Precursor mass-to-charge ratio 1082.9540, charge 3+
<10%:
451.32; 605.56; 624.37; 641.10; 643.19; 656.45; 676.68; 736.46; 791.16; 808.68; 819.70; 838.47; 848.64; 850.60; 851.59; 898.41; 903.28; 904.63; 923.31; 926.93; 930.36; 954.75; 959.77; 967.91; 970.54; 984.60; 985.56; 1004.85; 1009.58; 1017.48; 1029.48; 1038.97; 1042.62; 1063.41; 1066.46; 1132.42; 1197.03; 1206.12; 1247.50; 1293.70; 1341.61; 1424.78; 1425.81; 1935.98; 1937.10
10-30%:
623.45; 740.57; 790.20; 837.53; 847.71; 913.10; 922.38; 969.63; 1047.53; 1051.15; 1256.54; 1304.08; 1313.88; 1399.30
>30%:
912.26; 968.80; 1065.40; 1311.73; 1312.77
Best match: [TMTpro]-LK[TMTpro]PYVAAQVDELPETFTLGDK[TMTpro] - 99%
Mods: a TMTpro tag on the N-terminus, a TMTpro tag on K2 and a TMTpro tag on K21
Calculated mass: 3245.8369 Da
Mass error: +1.0 ppm
Intensity explained: 59%
Stretches of unproven order: L1-K2, P3-A6, P13-T15
Assigned peaks: 451.32 y(1), 623.45 y(3), 624.37 y(3) M+1, 641.10 b(6)(2+), 656.45 y(9)(2+), 676.68 b(7)(2+), 736.46 y(4), 740.57 b(8)(2+), 790.20 b(9)(2+), 837.53 y(5), 838.47 y(5) M+1, 847.71 b(10)(2+), 850.60 b(2), 851.59 b(2) M+1, 912.26 b(11)(2+), 959.77 b(12)-18(2+), 968.80 b(12)(2+), 984.60 y(6), 1132.42 b(15)(2+), 1256.54 b(17)(2+), 1293.70 y(9)-18, 1304.08 b(18)-18(2+), 1311.73 y(9), 1341.61 b(19)(2+), 1424.78 y(10), 1425.81 y(10) M+1, 1935.98 b(12), 1937.10 b(12) M+1

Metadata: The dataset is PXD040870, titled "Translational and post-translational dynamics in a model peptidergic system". The analysed material came from Rattus norvegicus. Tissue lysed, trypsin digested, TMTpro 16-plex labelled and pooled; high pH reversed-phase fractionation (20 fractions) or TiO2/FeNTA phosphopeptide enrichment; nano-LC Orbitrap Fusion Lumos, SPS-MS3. Recorded for this sample: strain: Sprague Dawley; material: supraoptic nucleus (neuronal cell bodies); group: treatments mixed within TMT plex: control and 48 h water deprivation; fraction: 12. Proteins were digested with trypsin. The fragmentation method was CID, and the measurements were made on Orbitrap Fusion Lumos. Low-resolution MS/MS; allow 0.5 m/z on fragment masses.